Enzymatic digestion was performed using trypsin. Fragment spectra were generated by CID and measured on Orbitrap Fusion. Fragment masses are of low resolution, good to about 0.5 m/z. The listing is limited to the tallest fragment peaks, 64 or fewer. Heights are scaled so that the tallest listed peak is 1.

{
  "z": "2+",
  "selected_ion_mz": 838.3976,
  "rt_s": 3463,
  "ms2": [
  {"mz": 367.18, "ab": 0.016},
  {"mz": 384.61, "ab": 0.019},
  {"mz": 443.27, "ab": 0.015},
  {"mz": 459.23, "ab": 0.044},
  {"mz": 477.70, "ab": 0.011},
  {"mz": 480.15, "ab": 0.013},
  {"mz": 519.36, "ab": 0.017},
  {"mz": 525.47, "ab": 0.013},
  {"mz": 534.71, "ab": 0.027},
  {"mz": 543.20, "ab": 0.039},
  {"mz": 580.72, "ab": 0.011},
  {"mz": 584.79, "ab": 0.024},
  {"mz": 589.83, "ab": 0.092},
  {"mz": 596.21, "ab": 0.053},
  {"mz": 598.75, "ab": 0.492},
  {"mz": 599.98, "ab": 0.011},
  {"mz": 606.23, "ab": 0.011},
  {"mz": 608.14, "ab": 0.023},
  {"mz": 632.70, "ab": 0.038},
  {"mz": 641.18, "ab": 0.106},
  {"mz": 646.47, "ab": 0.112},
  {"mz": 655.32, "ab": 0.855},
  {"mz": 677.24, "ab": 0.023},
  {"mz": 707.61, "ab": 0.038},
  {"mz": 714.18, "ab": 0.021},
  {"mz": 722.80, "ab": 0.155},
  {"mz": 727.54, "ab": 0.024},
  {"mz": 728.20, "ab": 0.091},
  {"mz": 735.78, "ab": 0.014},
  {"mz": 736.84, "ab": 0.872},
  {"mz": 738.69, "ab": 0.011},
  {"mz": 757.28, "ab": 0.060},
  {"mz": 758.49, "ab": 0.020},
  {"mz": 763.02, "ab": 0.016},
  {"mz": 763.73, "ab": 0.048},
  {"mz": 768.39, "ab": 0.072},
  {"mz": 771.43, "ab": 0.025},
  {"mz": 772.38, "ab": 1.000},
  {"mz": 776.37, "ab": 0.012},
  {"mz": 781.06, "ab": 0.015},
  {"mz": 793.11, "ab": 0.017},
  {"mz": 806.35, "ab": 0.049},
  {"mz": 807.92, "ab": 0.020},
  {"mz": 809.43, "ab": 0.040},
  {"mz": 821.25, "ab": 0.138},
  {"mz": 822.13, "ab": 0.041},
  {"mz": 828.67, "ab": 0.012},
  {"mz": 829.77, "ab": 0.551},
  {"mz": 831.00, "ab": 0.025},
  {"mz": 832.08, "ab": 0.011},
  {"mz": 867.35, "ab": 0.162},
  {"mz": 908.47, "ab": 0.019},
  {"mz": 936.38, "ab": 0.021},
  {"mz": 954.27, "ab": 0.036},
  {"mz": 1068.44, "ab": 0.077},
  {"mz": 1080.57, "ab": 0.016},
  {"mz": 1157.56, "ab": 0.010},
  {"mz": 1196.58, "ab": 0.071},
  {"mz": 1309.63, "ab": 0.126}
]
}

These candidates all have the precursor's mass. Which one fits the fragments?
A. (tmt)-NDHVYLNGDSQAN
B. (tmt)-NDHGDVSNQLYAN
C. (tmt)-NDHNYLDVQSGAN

B, (tmt)-NDHGDVSNQLYAN. The matched b and y ions number 7 for A, 21 for B and 5 for C.

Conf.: confident
Annotation: 367.18 (y3 +YAN) | 809.43 (y7) | 459.23 (b2 +(tmt)-ND) | 596.21 (b3 +H) | 768.39 (b5 +GD) | 867.35 (b6 +V) | 1068.44 (b8 +SN) | 534.71 (b8++) | 1196.58 (b9 +Q) | 598.75 (b9++) | 1309.63 (b10 +L) | 655.32 (b10++) | 736.84 (b11++ +Y) | 772.38 (b12++ +A) | 936.38 (b7-H2O) | 589.83 (b9-H2O++) | 646.47 (b10-H2O++) | 829.77 (parent-H2O++)